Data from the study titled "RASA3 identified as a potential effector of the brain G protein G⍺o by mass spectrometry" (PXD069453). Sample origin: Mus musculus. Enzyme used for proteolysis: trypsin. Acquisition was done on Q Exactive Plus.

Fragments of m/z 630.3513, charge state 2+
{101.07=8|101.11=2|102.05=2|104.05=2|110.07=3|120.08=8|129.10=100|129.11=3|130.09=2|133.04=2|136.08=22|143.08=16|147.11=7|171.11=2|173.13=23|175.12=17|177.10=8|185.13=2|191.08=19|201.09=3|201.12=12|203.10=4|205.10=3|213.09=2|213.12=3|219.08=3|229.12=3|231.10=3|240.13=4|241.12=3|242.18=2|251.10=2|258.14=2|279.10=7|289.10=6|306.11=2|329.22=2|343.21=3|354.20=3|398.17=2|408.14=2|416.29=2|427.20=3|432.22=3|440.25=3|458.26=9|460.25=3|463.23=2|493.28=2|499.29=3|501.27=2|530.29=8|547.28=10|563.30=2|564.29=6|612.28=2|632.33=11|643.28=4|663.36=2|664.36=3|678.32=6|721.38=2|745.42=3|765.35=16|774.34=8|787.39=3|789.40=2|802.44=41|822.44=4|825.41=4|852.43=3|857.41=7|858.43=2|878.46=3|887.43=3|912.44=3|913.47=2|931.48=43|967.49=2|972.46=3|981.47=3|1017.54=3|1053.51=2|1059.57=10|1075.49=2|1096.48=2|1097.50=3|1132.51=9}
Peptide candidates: {"SLKEGLTVQER": "99%"}
Modifications: none
Formula: C53H94N16O19
Theoretical neutral mass: 1258.6881 Da
Intensity explained: 34%
Backbone bonds with an ion: 7 of 10
Peaks accounted for: 101.07: imm(Q), 101.11: imm(K), 102.05: imm(E), 129.11: imm(R), 173.13: a2, 175.12: y1, 201.12: b2, 258.14: b5 2+, 329.22: b3, 432.22: y3, 440.25: b4-H2O, 458.26: b4, 530.29: y9 2+, 632.33: y5, 745.42: y6, 802.44: y7, 913.47: y8-H2O, 931.48: y8, 1059.57: y9